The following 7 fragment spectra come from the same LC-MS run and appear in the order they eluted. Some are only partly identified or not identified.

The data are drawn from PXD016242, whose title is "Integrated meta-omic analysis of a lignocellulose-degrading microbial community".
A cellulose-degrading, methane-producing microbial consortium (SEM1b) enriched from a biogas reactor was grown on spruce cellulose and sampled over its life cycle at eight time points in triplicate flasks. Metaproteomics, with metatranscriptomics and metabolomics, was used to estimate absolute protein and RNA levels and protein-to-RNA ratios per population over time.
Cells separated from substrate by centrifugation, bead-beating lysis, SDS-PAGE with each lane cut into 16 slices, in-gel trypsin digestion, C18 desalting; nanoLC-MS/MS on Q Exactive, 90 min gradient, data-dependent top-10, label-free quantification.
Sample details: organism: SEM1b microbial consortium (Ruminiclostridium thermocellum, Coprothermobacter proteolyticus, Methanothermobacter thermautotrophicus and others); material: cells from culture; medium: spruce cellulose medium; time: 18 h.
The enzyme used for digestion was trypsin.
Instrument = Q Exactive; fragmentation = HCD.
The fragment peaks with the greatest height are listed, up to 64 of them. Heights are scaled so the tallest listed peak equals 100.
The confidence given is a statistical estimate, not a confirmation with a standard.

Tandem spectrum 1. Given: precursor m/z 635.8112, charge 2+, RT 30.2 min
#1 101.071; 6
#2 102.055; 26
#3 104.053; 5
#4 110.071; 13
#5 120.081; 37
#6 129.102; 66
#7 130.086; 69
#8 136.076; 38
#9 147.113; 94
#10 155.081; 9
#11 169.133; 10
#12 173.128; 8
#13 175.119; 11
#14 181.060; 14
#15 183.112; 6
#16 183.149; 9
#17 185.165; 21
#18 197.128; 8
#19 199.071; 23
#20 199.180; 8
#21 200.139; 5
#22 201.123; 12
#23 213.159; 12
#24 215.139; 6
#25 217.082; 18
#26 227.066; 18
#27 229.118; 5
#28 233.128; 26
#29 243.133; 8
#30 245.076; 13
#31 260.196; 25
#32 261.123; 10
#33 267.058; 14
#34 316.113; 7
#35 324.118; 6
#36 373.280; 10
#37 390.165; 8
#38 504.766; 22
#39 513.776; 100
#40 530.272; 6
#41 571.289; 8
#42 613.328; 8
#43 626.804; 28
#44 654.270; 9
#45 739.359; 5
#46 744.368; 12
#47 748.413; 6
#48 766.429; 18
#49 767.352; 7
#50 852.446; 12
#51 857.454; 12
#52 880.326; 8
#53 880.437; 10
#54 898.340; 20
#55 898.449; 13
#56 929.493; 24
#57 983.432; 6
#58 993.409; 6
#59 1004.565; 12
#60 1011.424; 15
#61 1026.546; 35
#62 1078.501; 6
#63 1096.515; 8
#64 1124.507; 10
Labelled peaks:
147.113	y1 +K
260.196	y2 +L
373.280	y3 +L
766.429	y6 +E(+21.98)LE
929.493	y7 +Y
1026.546	y8 +P
513.776	y8++
571.289	y9++ +D
245.076	b2 +ED
898.340	b7
1011.424	b8 +L
1124.507	b9 +L
129.102	y1-H2O
130.086	y1-NH3
748.413	y6-H2O
504.766	y8-H2O++
227.066	b2-H2O
324.118	b3-H2O
880.326	b7-H2O
993.409	b8-H2O
102.055	a1
217.082	a2
983.432	a8
1096.515	a9
626.804	precursor-H2O++
215.139	internal LE-CO
233.128	internal PY-CO
243.133	internal LE
261.123	internal PY
654.270	internal PYE(+21.98)LE
767.352	internal PYE(+21.98)LEL
136.076	Imm-Y
Possible sequences:
- EDPYELELLK with a sodium ion in place of a proton (+21.982 Da); the site is not settled	90%
From protein: Pyrophosphate--fructose 6-phosphate 1-phosphotransferase (pfp, A3DCA6)

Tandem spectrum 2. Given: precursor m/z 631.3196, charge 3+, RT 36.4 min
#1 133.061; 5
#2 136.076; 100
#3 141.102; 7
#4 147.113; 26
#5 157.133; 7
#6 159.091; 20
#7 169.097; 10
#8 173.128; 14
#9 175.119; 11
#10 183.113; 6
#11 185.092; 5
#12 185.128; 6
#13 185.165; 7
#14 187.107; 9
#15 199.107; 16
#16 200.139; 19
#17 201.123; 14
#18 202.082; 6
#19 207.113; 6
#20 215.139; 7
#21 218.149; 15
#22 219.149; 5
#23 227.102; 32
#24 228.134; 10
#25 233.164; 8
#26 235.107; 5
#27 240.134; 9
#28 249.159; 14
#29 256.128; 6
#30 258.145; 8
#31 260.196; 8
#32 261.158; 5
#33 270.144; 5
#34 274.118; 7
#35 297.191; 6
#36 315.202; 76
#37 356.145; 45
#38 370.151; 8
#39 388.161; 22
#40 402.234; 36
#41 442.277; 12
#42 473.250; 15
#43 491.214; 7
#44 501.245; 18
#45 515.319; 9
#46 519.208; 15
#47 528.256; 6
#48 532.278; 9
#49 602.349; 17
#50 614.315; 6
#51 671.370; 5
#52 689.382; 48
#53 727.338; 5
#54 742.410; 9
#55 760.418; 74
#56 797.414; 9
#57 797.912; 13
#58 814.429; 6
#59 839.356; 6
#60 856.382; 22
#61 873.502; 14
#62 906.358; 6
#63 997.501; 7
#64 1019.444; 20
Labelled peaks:
147.113	y1 +K
218.149	y2 +A
315.202	y3 +P
402.234	y4 +S
515.319	y5 +L
602.349	y6 +S
689.382	y7 +S
760.418	y8 +A
873.502	y9 +I
274.118	b2 +WS
388.161	b3 +N
727.338	b6 +VPE(+14.02)
856.382	b7 +E
1019.444	b8 +Y
200.139	y2-H2O
201.123	y2-NH3
297.191	y3-H2O
249.159	y5-H2O++
671.370	y7-H2O
742.410	y8-H2O
370.151	b3-H2O
839.356	b7-NH3
141.102	internal PA-CO
157.133	internal IA-CO
169.097	internal PA
185.092	internal SP
185.128	internal IA
202.082	internal SN
256.128	internal SPA
136.076	Imm-Y
159.091	Imm-W
Possible sequences:
- WSNVPE(+14.02)EYIASSLSPAK	40%
- WSNVPEE(+14.02)YIASSLSPAK	10%

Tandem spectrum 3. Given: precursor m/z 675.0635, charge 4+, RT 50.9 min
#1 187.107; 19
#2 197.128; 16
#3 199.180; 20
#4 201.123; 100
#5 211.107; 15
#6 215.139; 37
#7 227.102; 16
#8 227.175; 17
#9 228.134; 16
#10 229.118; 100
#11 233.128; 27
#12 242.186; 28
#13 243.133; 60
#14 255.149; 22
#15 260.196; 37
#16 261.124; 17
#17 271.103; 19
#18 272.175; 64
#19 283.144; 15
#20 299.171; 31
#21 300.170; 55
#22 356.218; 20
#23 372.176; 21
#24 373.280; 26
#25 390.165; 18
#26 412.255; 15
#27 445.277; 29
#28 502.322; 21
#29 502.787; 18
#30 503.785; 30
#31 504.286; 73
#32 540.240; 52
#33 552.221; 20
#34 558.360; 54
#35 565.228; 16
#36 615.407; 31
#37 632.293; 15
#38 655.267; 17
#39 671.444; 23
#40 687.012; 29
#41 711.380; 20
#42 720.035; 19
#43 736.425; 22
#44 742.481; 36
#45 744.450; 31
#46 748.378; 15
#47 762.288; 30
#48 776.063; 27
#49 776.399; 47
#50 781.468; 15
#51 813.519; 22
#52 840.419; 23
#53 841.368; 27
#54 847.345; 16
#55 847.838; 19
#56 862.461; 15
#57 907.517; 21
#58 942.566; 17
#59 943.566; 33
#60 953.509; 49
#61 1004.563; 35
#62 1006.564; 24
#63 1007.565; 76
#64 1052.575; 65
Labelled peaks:
260.196	y2 +LK
373.280	y3 +L
502.322	y4 +E
615.407	y5 +L
744.450	y6 +E
907.517	y7 +Y
1004.563	y8 +P
502.787	y8++
847.345	b14++
242.186	y2-H2O
Possible sequences:
- GILEENFFDMSKEDPYELELLK and a calcium ion in place of two protons (+37.947 Da), position not fixed by the fragments	40%

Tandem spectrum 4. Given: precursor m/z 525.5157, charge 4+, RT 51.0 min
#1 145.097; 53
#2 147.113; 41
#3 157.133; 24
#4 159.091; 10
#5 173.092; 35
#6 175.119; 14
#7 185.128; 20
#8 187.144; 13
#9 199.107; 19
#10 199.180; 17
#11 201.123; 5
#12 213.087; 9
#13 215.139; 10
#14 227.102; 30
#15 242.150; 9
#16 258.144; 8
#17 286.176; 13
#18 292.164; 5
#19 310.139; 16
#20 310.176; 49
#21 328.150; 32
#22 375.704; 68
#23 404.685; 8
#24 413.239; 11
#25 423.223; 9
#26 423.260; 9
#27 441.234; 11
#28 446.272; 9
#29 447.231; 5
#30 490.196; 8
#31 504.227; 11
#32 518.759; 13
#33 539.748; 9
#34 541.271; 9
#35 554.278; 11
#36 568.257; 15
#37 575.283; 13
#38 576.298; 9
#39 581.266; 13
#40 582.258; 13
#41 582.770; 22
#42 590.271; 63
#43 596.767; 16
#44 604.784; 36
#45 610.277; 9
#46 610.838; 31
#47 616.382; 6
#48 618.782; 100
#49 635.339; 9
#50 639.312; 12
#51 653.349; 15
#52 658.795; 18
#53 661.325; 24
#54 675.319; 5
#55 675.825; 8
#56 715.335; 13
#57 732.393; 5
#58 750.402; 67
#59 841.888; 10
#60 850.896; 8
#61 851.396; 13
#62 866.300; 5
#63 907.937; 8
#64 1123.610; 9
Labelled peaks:
147.113	y1 +K
310.176	y2 +Y
423.260	y3 +L
653.349	y5 +ET
750.402	y6 +P
375.704	y6++
658.795	y11++
715.335	y12++ +I
850.896	y15++ +DGV
173.092	b2 +TA
286.176	b3 +I
292.164	y2-H2O
635.339	y5-H2O
732.393	y6-H2O
841.888	y15-H2O++
145.097	a2
310.139	internal PET-H2O
328.150	internal PET
413.239	internal AIID
441.234	internal IPET
159.091	Imm-W
851.396	y15++ isotope
Possible sequences:
- TAIIDGVIGWDGIPETLYK plus a calcium ion in place of two protons (+37.947 Da), site not determined	90%
From protein: Beta-lactamase domain protein (Cthe_1485, A3DFI5)

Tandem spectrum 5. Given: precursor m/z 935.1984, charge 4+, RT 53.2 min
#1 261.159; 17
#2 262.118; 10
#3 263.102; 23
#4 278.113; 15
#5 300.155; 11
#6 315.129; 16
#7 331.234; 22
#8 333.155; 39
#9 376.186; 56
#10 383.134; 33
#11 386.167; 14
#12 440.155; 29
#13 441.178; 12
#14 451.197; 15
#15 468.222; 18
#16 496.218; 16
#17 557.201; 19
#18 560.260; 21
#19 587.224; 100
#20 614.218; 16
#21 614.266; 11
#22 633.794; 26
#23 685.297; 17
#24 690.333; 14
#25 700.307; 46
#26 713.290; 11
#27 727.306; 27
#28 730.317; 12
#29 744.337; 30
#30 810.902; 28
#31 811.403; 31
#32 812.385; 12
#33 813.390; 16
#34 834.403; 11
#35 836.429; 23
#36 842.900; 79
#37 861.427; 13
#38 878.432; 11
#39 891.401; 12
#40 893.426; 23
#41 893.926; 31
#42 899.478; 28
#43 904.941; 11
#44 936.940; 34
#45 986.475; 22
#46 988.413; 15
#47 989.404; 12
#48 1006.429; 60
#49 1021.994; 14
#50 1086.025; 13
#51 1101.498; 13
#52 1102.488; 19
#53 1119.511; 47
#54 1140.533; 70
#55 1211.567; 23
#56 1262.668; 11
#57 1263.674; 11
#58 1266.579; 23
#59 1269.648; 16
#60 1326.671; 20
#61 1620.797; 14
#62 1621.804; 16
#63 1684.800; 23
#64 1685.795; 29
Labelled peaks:
331.234	y3 +LAK
899.478	y9
1269.648	y12 +PC(+57.02)L
1326.671	y13 +G
1684.800	y16 +PTC(+57.02)
842.900	y16++
893.426	y17++ +T
936.940	y18++ +S
986.475	y19++ +V
1021.994	y20++ +A
1086.025	y22++ +GA
744.337	b7
891.401	b8 +F
1006.429	b9 +D
1119.511	b10 +I
1266.579	b11 +F
1262.668	y13-CH4SO
1620.797	y16-CH4SO
810.902	y16-CH4SO++
861.427	y17-CH4SO++
904.941	y18-CH4SO++
557.201	b5-NH3
614.218	b6-NH3
727.306	b7-NH3
988.413	b9-H2O
989.404	b9-NH3
1101.498	b10-H2O
1102.488	b10-NH3
300.155	internal EGL
315.129	internal DAGA
376.186	internal LFD
811.403	y16-CH4SO++ isotope
893.926	y17++ isotope
1263.674	y13-CH4SO isotope
1621.804	y16-CH4SO isotope
1685.795	y16 isotope
Possible sequences:
- QAMNEGLFDIFIDAGAAVSTPTC(+57.02)GPC(+57.02)LGGHM(+15.99)GILAK picked at isotope +2	90%
From protein: 3-isopropylmalate dehydratase large subunit (leuC, A3DHI4)

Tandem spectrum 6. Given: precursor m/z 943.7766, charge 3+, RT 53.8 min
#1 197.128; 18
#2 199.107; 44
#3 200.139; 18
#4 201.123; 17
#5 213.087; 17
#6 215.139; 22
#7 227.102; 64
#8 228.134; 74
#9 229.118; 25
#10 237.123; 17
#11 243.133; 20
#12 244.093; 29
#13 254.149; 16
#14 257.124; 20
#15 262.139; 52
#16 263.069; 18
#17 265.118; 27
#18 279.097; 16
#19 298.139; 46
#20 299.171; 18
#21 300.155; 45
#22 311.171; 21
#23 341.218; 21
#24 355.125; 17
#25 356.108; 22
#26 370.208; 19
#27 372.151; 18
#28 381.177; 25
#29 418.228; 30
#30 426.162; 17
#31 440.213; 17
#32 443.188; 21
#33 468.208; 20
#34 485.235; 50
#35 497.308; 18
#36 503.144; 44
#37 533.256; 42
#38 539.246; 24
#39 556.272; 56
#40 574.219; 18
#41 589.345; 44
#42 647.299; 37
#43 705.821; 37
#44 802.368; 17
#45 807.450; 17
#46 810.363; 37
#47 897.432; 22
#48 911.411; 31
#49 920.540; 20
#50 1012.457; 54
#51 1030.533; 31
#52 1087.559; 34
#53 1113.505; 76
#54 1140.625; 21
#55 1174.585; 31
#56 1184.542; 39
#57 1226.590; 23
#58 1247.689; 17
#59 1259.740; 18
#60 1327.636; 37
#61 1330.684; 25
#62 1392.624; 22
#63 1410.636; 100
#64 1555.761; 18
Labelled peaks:
897.432	y7
1012.457	y8 +D
1113.505	y9 +T
1226.590	y10 +I
1327.636	y11 +T
1555.761	y13 +N(+0.98)L
440.213	y7-H2O++
356.108	b3-H2O
503.144	b4-H2O
Possible sequences:
- EEDM(+15.99)VEIADLIN(+0.98)LTITDYENSKEK	85%
From protein: Serine hydroxymethyltransferase (glyA, A3DEB1)

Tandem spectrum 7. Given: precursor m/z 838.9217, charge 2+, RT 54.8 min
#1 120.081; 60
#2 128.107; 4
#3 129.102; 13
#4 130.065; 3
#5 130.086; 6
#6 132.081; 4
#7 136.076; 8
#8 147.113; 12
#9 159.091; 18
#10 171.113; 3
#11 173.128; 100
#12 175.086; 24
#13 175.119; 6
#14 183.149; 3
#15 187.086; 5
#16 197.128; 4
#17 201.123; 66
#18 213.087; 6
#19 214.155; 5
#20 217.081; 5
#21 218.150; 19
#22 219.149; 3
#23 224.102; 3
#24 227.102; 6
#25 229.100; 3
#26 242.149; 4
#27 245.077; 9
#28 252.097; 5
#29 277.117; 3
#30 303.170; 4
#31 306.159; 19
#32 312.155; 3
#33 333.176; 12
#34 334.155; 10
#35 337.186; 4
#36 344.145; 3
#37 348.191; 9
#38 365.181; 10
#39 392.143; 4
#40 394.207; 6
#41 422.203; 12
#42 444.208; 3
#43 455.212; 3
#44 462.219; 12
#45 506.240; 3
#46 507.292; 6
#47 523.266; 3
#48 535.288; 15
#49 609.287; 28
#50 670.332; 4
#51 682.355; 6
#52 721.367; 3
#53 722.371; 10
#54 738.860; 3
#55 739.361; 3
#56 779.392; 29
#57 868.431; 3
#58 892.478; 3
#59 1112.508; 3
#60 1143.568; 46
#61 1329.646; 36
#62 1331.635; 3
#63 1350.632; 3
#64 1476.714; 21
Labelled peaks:
147.113	y1 +K
218.150	y2 +A
333.176	y3 +D
462.219	y4 +E
609.287	y5 +F
722.371	y6 +L
779.392	y7 +G
892.478	y8 +L
1143.568	y11 +N(-17.03)GP
1329.646	y12 +W
1476.714	y13 +F
738.860	y13++
201.123	b2 +TV
348.191	b3 +F
129.102	y1-H2O
130.086	y1-NH3
444.208	y4-H2O
173.128	a2
171.113	internal LG
217.081	internal ED-CO
245.077	internal ED
252.097	internal N(-17.03)GP
277.117	internal FE
306.159	internal FW-CO
334.155	internal FW
365.181	internal N(-17.03)GPL
392.143	internal FED
120.081	Imm-F
159.091	Imm-W
739.361	y13++ isotope
Possible sequences:
- TVFWN(-17.03)GPLGLFEDAK	70%